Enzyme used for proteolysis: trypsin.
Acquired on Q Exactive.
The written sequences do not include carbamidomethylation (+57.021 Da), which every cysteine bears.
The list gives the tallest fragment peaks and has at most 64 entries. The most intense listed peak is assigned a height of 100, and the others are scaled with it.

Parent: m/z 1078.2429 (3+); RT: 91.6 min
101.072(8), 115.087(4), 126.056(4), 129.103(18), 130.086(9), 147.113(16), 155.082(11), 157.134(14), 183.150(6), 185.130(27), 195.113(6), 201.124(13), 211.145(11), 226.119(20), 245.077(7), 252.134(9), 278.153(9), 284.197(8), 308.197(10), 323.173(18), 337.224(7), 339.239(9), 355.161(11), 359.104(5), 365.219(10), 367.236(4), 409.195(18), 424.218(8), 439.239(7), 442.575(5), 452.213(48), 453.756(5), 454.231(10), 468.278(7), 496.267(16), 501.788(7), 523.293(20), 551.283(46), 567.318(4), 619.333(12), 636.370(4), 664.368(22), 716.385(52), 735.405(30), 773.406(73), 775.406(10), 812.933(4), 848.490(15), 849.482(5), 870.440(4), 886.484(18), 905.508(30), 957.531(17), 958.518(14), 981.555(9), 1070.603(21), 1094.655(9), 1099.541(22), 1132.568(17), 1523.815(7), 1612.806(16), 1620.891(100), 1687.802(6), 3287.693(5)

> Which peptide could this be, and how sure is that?
ALVTEPLKEICESAAPPQEVIAIGPPIMMK [99%]

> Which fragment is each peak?
y1: 147.113
y2: 278.153
y3: 409.195
y5: 619.333
y6: 716.385
y7: 773.406
y8: 886.484
y9: 957.531
y10: 1070.603
y14: 1523.815
y15: 1620.891
b2: 185.130
b3: 284.197
b9: 981.555
b10: 1094.655
b15: 1612.806
y1-H2O: 129.103
y1-NH3: 130.086
b4-H2O: 367.236
b5-H2O: 496.267
a2: 157.134
int. GP: 155.082
int. PL-CO: 183.150
int. PP: 195.113
int. VT: 201.124
int. PL: 211.145
int. PQ: 226.119
int. GPP: 252.134
int. PPI: 308.197
int. PPQ: 323.173
int. PLK: 339.239
int. PQE: 355.161
int. IGPP: 365.219
int. PPIM: 439.239
int. PPQE: 452.213
int. PQEV: 454.231
int. EPLK: 468.278
int. PPQEV: 551.283
int. PQEVI: 567.318
int. PPQEVI: 664.368
immonium Q: 101.072

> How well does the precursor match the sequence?
Error in ppm: +3.4 (calculated m/z 1078.2392).

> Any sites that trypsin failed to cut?
1 in total, after K8.

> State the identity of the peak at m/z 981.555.
Assignment for m/z 981.555: b9, i.e. the first 9 residues (ALVTEPLKE), charge 1+.